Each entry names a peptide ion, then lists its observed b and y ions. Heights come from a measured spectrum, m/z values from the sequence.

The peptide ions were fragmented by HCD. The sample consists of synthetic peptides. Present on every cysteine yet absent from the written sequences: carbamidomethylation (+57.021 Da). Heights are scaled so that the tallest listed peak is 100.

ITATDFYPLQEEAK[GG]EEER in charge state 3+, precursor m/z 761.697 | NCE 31
175.119|8 (y1)
215.139|33 (b2)
286.176|1 (b3)
304.162|11 (y2)
387.224|3 (b4)
402.696|2 (y5++)
433.204|9 (y3)
438.215|3 (y6++)
502.251|4 (b5)
562.247|18 (y4)
567.257|1 (y8++)
631.286|10 (y9++)
649.319|4 (b6)
687.828|5 (y10++)
736.355|100 (y11++)
804.385|15 (y5)
812.383|4 (b7)
817.886|35 (y12++)
875.422|20 (y6)
891.421|5 (y13++)
909.435|1 (b8)
948.934|2 (y14++)
999.458|3 (y15++)
1004.464|20 (y7)
1034.977|2 (y16++)
1085.500|1 (y17++)
1133.507|28 (y8)
1261.566|15 (y9)
1374.650|6 (y10)
1471.702|51 (y11)
1634.766|4 (y12)

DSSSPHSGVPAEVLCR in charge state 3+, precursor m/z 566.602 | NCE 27
175.119|3 (y1)
203.066|8 (b2)
224.620|2 (y3++)
274.155|3 (y4++)
335.150|14 (y2)
422.721|100 (y7++)
427.686|3 (b9++)
448.234|35 (y3)
476.212|7 (b10++)
511.731|3 (b11++)
547.302|32 (y4)
576.252|4 (b12++)
611.242|2 (b6)
612.811|6 (y11++)
661.338|11 (y12++)
676.345|47 (y5)
698.274|2 (b7)
704.854|3 (y13++)
747.382|28 (y6)
748.370|25 (y14++)
755.295|10 (b8)
791.886|2 (y15++)
844.435|31 (y7)
854.364|78 (b9)
1000.524|2 (y9)
1022.454|8 (b11)
1087.556|4 (y10)
1151.496|11 (b12)

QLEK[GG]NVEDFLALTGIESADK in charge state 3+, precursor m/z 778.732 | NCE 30
147.113|5 (y1)
242.150|12 (b2)
262.140|10 (y2)
333.177|7 (y3)
371.193|6 (b3)
410.706|3 (y8++)
420.209|27 (y4)
467.248|2 (y9++)
478.246|2 (b7++)
535.759|7 (b8++)
549.251|21 (y5)
609.293|14 (b9++)
662.336|17 (y6)
665.836|10 (b10++)
701.354|12 (b11++)
719.357|91 (y7)
727.373|4 (b5)
757.896|2 (b12++)
808.420|5 (b13++)
820.405|100 (y8)
826.442|4 (b6)
933.489|65 (y9)
955.484|4 (b7)
1004.526|79 (y10)
1070.511|5 (b8)
1117.610|15 (y11)
1217.580|5 (b9)
1264.678|3 (y12)
1330.664|2 (b10)
1379.705|3 (y13)
1401.701|3 (b11)

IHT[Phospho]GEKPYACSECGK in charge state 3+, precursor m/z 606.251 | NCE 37
147.113|13 (y1)
204.134|24 (y2)
251.150|100 (b2)
364.165|49 (y3)
370.639|4 (y6++)
422.192|3 (b7++)
432.164|3 (b3)
493.208|11 (y4)
536.215|48 (y9++)
539.242|3 (b9++)
580.240|32 (y5)
600.263|16 (y10++)
618.228|10 (b5)
693.295|9 (y12++)
727.294|3 (b12++)
740.270|48 (y6)
746.323|4 (b6)
811.307|63 (y7)
974.371|33 (y8)
1071.423|80 (y9)
1199.518|6 (y10)

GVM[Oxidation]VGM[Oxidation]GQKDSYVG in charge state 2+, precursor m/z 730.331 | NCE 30
157.097|17 (b2)
175.108|31 (y2)
304.133|100 (b3)
403.201|12 (b4)
460.222|7 (b5)
518.234|10 (b10++)
561.750|11 (b11++)
643.281|9 (b12++)
668.325|6 (y6)
853.405|8 (y8)
1000.440|10 (y9)
1057.462|26 (y10)
1122.492|16 (b11)
1156.530|15 (y11)
1285.555|18 (b12)

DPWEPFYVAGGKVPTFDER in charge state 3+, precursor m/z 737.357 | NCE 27
175.119|2 (y1)
213.087|8 (b2)
304.162|12 (y2)
382.682|2 (y6++)
399.166|15 (b3)
528.209|23 (b4)
588.804|4 (y11++)
638.338|3 (y12++)
667.305|1 (y5)
719.870|4 (y13++)
723.856|3 (b13++)
764.357|18 (y6)
793.404|3 (y14++)
841.930|100 (y15++)
863.426|4 (y7)
906.452|25 (y16++)
935.393|1 (b7)
953.954|1 (b17++)
999.491|19 (y17++)
1048.542|3 (y9)
1105.564|5 (y10)
1176.601|4 (y11)